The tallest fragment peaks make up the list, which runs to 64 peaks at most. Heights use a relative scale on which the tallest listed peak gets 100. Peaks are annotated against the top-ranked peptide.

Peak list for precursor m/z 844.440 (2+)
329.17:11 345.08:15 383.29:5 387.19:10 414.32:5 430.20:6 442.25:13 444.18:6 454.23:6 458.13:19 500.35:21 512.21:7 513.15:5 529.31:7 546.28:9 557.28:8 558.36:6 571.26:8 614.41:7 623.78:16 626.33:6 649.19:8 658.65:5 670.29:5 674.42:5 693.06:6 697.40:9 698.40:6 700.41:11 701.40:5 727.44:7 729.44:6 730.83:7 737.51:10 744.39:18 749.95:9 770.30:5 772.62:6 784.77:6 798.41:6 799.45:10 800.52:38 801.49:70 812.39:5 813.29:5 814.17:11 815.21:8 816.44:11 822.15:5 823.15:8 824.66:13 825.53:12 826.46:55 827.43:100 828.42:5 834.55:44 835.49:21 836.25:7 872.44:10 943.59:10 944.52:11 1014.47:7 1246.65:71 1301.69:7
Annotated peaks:
1246.65	y11
826.46	a8
834.55	y7
500.35	y4
623.78	y11++
442.25	b4
816.44	y7-H2O
329.17	b3
387.19	y3
737.51	y13++ or b7-H2O
1301.69	b12
614.41	y5
727.44	a7
626.33	a6
414.32	a4
Peptide call: TINIPDTVGYNLPDR
Confidence: 99%
Formula: C74H118N20O25 | Calculated monoisotopic mass: 1686.8577 Da | Explained intensity: 33% | Bonds covered: 6 of 14 | Order not shown by the fragments: T1-N3, P5-V8, G9-Y10, P13-R15

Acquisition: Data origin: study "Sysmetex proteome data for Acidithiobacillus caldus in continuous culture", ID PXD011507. This one is from Acidithiobacillus caldus. The peptides result from digestion with trypsin. Mass spectrometer: LTQ Orbitrap Elite. Fragmentation method: CID. Low-resolution MS/MS; allow 0.5 m/z on fragment masses.